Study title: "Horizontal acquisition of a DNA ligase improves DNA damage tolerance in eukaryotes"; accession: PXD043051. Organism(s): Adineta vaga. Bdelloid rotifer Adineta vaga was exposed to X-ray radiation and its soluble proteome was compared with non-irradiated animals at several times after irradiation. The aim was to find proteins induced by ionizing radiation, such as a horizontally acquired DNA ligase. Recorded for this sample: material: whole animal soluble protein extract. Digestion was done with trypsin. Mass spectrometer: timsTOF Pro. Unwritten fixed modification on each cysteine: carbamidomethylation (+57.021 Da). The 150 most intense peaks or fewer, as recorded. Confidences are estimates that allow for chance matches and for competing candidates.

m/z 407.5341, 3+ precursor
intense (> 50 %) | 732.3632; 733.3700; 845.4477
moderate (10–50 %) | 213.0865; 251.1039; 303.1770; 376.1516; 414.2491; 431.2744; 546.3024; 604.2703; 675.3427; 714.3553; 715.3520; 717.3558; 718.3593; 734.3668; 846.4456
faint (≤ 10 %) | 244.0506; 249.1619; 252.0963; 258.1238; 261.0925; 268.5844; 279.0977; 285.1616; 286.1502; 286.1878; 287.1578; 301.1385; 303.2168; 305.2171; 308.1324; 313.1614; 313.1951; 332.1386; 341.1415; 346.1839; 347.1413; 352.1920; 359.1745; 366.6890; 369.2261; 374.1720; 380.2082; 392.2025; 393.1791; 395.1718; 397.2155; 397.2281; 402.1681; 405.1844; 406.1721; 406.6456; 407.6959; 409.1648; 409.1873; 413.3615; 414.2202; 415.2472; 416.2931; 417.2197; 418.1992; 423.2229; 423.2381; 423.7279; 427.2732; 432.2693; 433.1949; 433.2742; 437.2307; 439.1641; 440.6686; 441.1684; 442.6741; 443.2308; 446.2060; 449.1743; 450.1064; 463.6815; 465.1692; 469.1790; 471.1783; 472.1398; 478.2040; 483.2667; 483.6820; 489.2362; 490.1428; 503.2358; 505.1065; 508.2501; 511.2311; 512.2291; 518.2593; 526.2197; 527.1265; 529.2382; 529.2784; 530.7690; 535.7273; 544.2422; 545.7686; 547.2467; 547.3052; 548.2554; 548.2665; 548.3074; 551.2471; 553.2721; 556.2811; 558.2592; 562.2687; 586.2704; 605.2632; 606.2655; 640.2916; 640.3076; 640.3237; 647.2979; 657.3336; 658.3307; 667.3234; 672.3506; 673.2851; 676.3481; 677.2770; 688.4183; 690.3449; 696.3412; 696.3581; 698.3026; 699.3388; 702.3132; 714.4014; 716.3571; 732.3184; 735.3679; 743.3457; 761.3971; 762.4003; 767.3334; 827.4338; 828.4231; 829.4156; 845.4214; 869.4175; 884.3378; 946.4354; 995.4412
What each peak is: y6 at 732.36; y6 M+1 at 733.37; y7 at 845.45; y3 at 431.27; DY-CO internal at 251.10; y5 at 675.34; y4 at 546.30; y7 M+1 at 846.45; y6-H2O at 714.36; b2 at 213.09; y6-H2O M+1 at 715.35; y3-NH3 at 414.25; y6 M+2 at 734.37; b3 at 376.15; y4 M+1 at 547.31; y7 2+ at 423.22; y6 M+3 at 735.37; y2-NH3 at 286.19; y2 at 303.22; y6 2+ at 366.69; y7-H2O at 827.43; y7-NH3 at 828.42; b4 at 489.24; y9 2+ at 562.27; DY internal at 279.10; y5-H2O at 657.33; y9-H2O 2+ at 553.27; y6-H2O M+2 at 716.36; y7 2+ M+1 at 423.73; y5 M+1 at 676.35; y7-H2O 2+ at 414.22; y4-NH3 at 529.28; y4 M+2 at 548.31; b9-NH3 2+ at 529.24
Candidate sequences:
1) PDYLGEDQRK (prob. 99%)
Mass error: -2.3 ppm; Share of listed intensity explained: 54%; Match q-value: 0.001; Source protein: 26S proteasome regulatory subunit 7 (EDS130_LOCUS1140, A0A813SAB4); Observed mass: 1219.580 Da